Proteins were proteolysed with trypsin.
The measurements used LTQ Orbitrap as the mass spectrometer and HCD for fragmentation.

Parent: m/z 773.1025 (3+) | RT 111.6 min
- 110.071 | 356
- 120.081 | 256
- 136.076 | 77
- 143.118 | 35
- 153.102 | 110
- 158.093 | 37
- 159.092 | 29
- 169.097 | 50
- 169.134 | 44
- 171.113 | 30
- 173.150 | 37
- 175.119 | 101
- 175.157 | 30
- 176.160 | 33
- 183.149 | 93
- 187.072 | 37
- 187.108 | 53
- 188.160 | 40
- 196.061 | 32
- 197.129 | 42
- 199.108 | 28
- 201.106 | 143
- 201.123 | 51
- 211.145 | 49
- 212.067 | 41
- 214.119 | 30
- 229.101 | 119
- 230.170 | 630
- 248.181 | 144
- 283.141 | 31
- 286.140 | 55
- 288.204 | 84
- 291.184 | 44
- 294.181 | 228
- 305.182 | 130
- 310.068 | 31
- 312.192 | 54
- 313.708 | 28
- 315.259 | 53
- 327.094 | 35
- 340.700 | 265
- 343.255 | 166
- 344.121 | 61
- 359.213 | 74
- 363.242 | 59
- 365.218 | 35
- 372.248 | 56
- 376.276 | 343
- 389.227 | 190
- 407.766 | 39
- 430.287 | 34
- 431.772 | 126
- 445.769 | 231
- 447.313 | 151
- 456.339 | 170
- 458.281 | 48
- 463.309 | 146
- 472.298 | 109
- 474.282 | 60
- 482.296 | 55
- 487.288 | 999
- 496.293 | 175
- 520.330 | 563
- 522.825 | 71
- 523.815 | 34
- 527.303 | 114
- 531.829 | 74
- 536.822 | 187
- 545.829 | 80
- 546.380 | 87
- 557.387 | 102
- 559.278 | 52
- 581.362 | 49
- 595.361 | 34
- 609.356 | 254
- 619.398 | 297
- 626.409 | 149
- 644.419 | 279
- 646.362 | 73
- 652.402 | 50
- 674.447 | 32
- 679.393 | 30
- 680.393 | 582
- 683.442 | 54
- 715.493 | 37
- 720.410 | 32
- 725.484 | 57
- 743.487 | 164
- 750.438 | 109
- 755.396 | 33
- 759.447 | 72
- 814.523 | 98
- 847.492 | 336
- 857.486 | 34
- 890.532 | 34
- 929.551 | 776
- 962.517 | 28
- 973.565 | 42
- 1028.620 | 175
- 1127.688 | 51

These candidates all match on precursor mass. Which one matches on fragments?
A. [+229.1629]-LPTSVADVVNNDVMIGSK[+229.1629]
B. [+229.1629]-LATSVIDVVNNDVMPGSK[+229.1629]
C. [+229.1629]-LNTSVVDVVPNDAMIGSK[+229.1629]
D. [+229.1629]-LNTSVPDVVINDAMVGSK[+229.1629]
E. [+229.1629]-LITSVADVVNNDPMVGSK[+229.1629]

Answer E: [+229.1629]-LITSVADVVNNDPMVGSK[+229.1629].

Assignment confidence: firm
Explained peaks: 230.170 whole tag; 286.140 int(VAD); 315.259 a1; 343.255 b1; 344.121 int(NND); 376.276 y1; 456.339 b2; 463.309 y2; 520.330 y3; 557.387 b3; 619.398 y4; 626.409 b4-H2O; 644.419 b4; 715.493 a5; 725.484 b5-H2O; 743.487 b5; 750.438 y5; 814.523 b6; 847.492 y6; 929.551 b7; 962.517 y7; 1028.620 b8; 1127.688 b9